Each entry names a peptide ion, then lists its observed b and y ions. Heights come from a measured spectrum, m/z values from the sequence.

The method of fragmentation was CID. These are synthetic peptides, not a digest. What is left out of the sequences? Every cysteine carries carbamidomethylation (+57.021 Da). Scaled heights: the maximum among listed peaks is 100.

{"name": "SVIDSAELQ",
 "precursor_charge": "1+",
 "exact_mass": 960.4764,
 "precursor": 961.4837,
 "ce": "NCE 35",
 "mass": [260.160, 300.192, 389.203, 415.219, 460.240, 502.251, 547.272, 573.288, 662.299, 702.330, 775.383, 815.415, 874.452],
 "intensity": [0.1, 0.1, 0.7, 3.2, 3.2, 2.8, 2.7, 7.8, 6.9, 50.6, 10.1, 100.0, 0.2],
 "annotation": ["y2", "b3", "y3", "b4", "y4", "b5", "y5", "b6", "y6", "b7", "y7", "b8", "y8"]}

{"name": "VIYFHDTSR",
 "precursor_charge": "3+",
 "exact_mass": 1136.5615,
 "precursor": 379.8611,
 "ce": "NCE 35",
 "mass": [175.119, 213.160, 262.151, 308.146, 363.199, 388.192, 438.716, 478.226, 482.232, 519.754, 523.292, 615.284, 660.350, 762.353, 925.416],
 "intensity": [0.4, 62.1, 0.5, 28.5, 2.5, 0.3, 0.1, 9.0, 0.1, 100.0, 0.2, 5.9, 0.1, 0.6, 0.1],
 "annotation": ["y1", "b2", "y2", "y5(2+)", "y3", "b6(2+)", "b7(2+)", "y4", "b8(2+)", "y8(2+)", "b4", "y5", "b5", "y6", "y7"]}

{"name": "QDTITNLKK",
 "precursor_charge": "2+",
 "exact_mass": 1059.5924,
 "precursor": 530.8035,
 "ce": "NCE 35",
 "mass": [244.093, 275.208, 302.195, 345.140, 388.292, 409.261, 457.751, 458.225, 466.774, 502.335, 559.272, 603.382, 673.315, 716.466, 786.399, 817.514, 914.494, 932.541],
 "intensity": [31.7, 11.8, 1.0, 10.4, 12.1, 39.9, 29.2, 22.6, 15.4, 57.7, 3.4, 88.9, 1.5, 27.1, 10.9, 100.0, 27.8, 24.7],
 "annotation": ["b2", "y2", "y5(2+)", "b3", "y3", "y7(2+)", "b8(2+)", "b4", "y8(2+)", "y4", "b5", "y5", "b6", "y6", "b7", "y7", "b8", "y8"]}

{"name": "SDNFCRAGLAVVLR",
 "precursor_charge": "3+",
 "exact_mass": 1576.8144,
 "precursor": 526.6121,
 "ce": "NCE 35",
 "mass": [175.119, 194.139, 203.066, 243.674, 279.192, 288.203, 317.109, 335.734, 364.245, 387.271, 390.658, 426.177, 454.688, 464.178, 477.814, 486.340, 511.230, 546.748, 557.377, 557.829, 596.282, 624.208, 631.364, 645.817, 670.461, 688.385, 702.359, 727.482, 745.898, 780.309, 798.520, 851.346, 908.368, 954.621, 1021.452, 1092.489, 1191.557, 1290.626],
 "intensity": [4.0, 0.1, 6.4, 2.2, 4.6, 11.0, 3.3, 4.3, 0.9, 47.3, 2.7, 6.3, 9.0, 8.3, 9.2, 71.8, 37.1, 33.0, 100.0, 100.0, 40.0, 2.4, 41.7, 12.9, 10.1, 79.3, 4.6, 10.3, 3.5, 1.6, 2.7, 2.0, 5.3, 0.1, 3.5, 1.7, 0.3, 0.1],
 "annotation": ["y1", "y3(2+)", "b2", "y4(2+)", "y5(2+)", "y2", "b3", "y6(2+)", "y7(2+)", "y3", "b6(2+)", "b7(2+)", "b8(2+)", "b4", "y9(2+)", "y4", "b9(2+)", "b10(2+)", "y5", "y10(2+)", "b11(2+)", "b5", "y11(2+)", "b12(2+)", "y6", "y12(2+)", "b13(2+)", "y7", "y13(2+)", "b6", "y8", "b7", "b8", "y9", "b9", "b10", "b11", "b12"]}

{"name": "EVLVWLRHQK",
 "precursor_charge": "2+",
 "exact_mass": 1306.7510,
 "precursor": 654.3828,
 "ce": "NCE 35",
 "mass": [229.118, 275.171, 341.211, 342.202, 412.230, 434.251, 441.271, 483.785, 517.301, 540.327, 568.331, 581.330, 627.350, 681.415, 740.434, 867.495, 896.535, 966.563, 1033.594, 1079.647, 1161.653, 1178.716],
 "intensity": [15.8, 6.0, 0.8, 23.8, 14.6, 13.7, 10.4, 18.7, 11.1, 56.1, 38.7, 93.1, 12.7, 42.7, 10.7, 100.0, 28.2, 28.1, 38.4, 11.1, 9.1, 0.5],
 "annotation": ["b2", "y2", "y5(2+)", "b3", "y3", "y6(2+)", "b4", "y7(2+)", "b8(2+)", "y8(2+)", "y4", "b9(2+)", "b5", "y5", "b6", "y6", "b7", "y7", "b8", "y8", "b9", "y9"]}

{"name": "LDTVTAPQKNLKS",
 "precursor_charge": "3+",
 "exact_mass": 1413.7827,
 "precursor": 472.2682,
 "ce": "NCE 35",
 "mass": [174.118, 229.118, 231.140, 234.145, 295.187, 330.166, 347.229, 359.216, 407.743, 429.234, 443.261, 493.785, 530.282, 543.319, 589.367, 593.843, 601.319, 651.357, 655.377, 717.425, 814.478, 826.430, 885.515, 954.525, 986.563, 1068.568, 1181.652],
 "intensity": [0.1, 21.9, 0.2, 0.6, 0.3, 4.8, 0.5, 0.2, 9.6, 5.4, 7.9, 56.0, 0.7, 18.8, 0.9, 100.0, 0.4, 21.2, 2.4, 0.4, 1.2, 0.1, 0.3, 0.6, 0.4, 0.2, 0.2],
 "annotation": ["y3(2+)", "b2", "y4(2+)", "y2", "y5(2+)", "b3", "y3", "y6(2+)", "y7(2+)", "b4", "y8(2+)", "y9(2+)", "b5", "y10(2+)", "y5", "y11(2+)", "b6", "y12(2+)", "b12(2+)", "y6", "y7", "b8", "y8", "b9", "y9", "b10", "b11"]}